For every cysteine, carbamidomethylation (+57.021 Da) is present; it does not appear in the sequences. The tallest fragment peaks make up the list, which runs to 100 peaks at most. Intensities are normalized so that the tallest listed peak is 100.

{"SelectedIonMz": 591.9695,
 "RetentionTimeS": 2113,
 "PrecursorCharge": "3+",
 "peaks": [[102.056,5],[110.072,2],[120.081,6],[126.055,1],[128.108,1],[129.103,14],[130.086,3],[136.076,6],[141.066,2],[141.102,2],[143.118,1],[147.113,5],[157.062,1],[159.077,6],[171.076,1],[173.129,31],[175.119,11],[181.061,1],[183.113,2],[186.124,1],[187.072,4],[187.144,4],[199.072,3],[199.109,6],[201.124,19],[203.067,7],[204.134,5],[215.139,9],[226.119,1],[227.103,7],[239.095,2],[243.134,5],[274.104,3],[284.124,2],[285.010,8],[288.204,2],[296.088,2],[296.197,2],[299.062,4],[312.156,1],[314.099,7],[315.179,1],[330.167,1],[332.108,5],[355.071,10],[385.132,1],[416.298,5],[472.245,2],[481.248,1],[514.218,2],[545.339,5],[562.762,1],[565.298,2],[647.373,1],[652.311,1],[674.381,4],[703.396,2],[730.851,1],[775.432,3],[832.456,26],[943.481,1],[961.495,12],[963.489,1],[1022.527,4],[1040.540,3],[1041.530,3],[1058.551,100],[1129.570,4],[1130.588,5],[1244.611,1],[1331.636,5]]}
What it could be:
- ISIESDAPEGTEEKIR (99%)
Formula: C74H124N20O30; Calculated monoisotopic mass: 1772.8792 Da; Share of listed intensity explained: 76%; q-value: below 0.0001; Observed mass: 1772.887 Da
Explained peaks: 1058.551 y9; 173.129 a2; 832.456 y7; 201.124 b2; 961.495 y8; 175.119 y1; 215.139 internal IE-CO; 314.099 internal ESD-H2O; 227.103 internal PE; 203.067 internal SD; 199.109 internal PE-CO; 159.077 internal GT; 243.134 internal IE; 102.056 E immonium; 416.298 y3; 332.108 internal ESD; 545.339 y4; 1331.636 y12; 674.381 y5; 1129.570 y10; 187.072 internal DA; 1040.540 y9-H2O; 274.104 internal SDA; 1041.530 y9-NH3; 775.432 y6; 288.204 y2; 284.124 internal DAP; 472.245 y8-H2O²⁺; 565.298 y10²⁺; 296.197 b3-H2O; 141.066 internal GT-H2O; 514.218 internal PEGTE; 183.113 b2-H2O; 943.481 y8-H2O; 330.167 internal SIE; 1244.611 y11; 481.248 y8²⁺; 730.851 y13²⁺; 312.156 internal SIE-H2O

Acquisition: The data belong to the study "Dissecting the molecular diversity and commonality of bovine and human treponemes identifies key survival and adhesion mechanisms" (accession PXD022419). Conditions of this sample: material: cell pellet. The digest was prepared with trypsin. MS used: Q Exactive.